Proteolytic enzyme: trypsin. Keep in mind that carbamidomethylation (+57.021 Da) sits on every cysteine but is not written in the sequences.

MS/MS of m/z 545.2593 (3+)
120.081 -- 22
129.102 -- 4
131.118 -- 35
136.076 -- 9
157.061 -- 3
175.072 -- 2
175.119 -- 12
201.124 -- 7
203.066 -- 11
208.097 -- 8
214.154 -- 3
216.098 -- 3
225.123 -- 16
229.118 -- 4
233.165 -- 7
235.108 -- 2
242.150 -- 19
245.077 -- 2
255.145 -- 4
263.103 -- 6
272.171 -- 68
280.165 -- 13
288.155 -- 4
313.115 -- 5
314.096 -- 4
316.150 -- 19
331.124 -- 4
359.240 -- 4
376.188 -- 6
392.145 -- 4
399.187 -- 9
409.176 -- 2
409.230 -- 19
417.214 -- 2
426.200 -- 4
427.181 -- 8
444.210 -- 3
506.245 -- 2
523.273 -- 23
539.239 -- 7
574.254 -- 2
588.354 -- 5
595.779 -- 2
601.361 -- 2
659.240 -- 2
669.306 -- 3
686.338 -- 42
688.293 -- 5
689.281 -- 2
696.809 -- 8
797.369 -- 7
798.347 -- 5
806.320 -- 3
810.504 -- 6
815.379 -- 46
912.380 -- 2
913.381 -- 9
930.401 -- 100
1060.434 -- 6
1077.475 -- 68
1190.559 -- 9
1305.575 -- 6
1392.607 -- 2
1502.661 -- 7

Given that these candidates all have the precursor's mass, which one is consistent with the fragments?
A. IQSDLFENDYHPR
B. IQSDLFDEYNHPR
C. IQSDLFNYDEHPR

Answer: B
For the b and y ions, the match counts are 13 for A, 16 for B and 13 for C.

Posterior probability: 99%
Annotated peaks: 120.081 = imm(F); 136.076 = imm(Y); 175.072 = int SD-CO; 175.119 = y1; 201.124 = int DL-CO; 203.066 = int SD; 214.154 = a2; 216.098 = int QS; 225.123 = b2-NH3; 229.118 = int DL; 235.108 = int FD-CO; 242.150 = b2; 245.077 = int DE; 255.145 = y2-NH3; 263.103 = int FD; 272.171 = y2; 313.115 = int QSD-H2O; 316.150 = int SDL; 331.124 = int QSD; 376.188 = int DLF; 392.145 = int FDE; 399.187 = y6-H2O²⁺; 409.230 = y3; 426.200 = b4-H2O; 427.181 = b4-NH3; 444.210 = b4; 506.245 = y4-NH3; 523.273 = y4; 539.239 = y8²⁺; 595.779 = y9²⁺; 669.306 = y5-NH3; 686.338 = y5; 688.293 = y11-NH3²⁺; 696.809 = y11²⁺; 797.369 = y6-H2O; 798.347 = y6-NH3; 815.379 = y6; 913.381 = y7-NH3; 930.401 = y7; 1077.475 = y8; 1190.559 = y9; 1305.575 = y10; 1392.607 = y11; 1502.661 = y12-H2O